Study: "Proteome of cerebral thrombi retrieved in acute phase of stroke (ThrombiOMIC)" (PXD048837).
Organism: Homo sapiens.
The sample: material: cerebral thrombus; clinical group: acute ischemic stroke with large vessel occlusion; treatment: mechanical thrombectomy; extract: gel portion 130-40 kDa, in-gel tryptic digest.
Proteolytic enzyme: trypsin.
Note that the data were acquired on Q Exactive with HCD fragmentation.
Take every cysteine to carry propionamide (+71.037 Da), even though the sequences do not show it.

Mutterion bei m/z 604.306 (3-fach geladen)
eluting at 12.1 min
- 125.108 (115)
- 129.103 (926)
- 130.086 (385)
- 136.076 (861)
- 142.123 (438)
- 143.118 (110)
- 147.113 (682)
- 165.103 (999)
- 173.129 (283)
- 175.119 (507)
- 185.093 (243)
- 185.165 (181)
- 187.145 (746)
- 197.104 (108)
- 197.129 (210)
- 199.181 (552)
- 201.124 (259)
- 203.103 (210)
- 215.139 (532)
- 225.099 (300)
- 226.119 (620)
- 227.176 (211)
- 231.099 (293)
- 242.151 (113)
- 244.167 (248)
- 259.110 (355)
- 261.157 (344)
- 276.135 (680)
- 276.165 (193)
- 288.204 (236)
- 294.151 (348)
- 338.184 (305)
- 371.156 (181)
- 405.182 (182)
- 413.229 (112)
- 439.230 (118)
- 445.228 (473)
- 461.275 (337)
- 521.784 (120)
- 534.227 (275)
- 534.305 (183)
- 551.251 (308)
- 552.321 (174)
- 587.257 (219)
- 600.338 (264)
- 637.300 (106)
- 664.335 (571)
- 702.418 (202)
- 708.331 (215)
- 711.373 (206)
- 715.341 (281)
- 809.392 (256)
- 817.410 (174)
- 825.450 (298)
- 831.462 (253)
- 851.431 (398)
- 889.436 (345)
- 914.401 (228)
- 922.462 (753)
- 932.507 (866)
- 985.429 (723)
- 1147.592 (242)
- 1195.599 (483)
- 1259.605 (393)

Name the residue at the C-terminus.
Lysine, written K.

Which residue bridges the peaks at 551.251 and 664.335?
It works out to 113.084, which fits leucine or isoleucine (L/I) (residue mass 113.084).

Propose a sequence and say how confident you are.
LTLSHPSDAPQIQEM(ox)K
Probability: 99%

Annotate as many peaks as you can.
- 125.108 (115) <?>
- 129.103 (926) <y1-18>
- 130.086 (385) <y1-17>
- 136.076 (861) <?>
- 142.123 (438) <?>
- 143.118 (110) <?>
- 147.113 (682) <y1>
- 165.103 (999) <?>
- 173.129 (283) <?>
- 175.119 (507) <?>
- 185.093 (243) <?>
- 185.165 (181) <?>
- 187.145 (746) <a2>
- 197.104 (108) <?>
- 197.129 (210) <b2-18>
- 199.181 (552) <?>
- 201.124 (259) <?>
- 203.103 (210) <?>
- 215.139 (532) <b2>
- 225.099 (300) <?>
- 226.119 (620) <?>
- 227.176 (211) <?>
- 231.099 (293) <?>
- 242.151 (113) <?>
- 244.167 (248) <?>
- 259.110 (355) <?>
- 261.157 (344) <?>
- 276.135 (680) <?>
- 276.165 (193) <?>
- 288.204 (236) <?>
- 294.151 (348) <y2>
- 338.184 (305) <internal LSH>
- 371.156 (181) <internal PSDA>
- 405.182 (182) <y3-18>
- 413.229 (112) <y7-64^2+>
- 439.230 (118) <internal TLSH>
- 445.228 (473) <y7^2+>
- 461.275 (337) <?>
- 521.784 (120) <?>
- 534.227 (275) <y4-17>
- 534.305 (183) <b5-18>
- 551.251 (308) <y4>
- 552.321 (174) <b5>
- 587.257 (219) <?>
- 600.338 (264) <y5-64>
- 637.300 (106) <?>
- 664.335 (571) <y5>
- 702.418 (202) <?>
- 708.331 (215) <?>
- 711.373 (206) <?>
- 715.341 (281) <?>
- 809.392 (256) <?>
- 817.410 (174) <?>
- 825.450 (298) <y7-64>
- 831.462 (253) <?>
- 851.431 (398) <b8>
- 889.436 (345) <y7>
- 914.401 (228) <?>
- 922.462 (753) <b9>
- 932.507 (866) <?>
- 985.429 (723) <?>
- 1147.592 (242) <b11>
- 1195.599 (483) <y11-64>
- 1259.605 (393) <y11>

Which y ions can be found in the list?
y1, y2, y4, y5, y7 and y11.

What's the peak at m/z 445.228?
The identity of the m/z 445.228 peak is y7^2+: the last 7 residues (PQIQEMK), charge 2+.

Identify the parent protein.
Spectrin alpha chain, erythrocytic 1 (SPTA1, P02549), residues 330 to 345.

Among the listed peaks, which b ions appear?
b2, b5, b8, b9 and b11.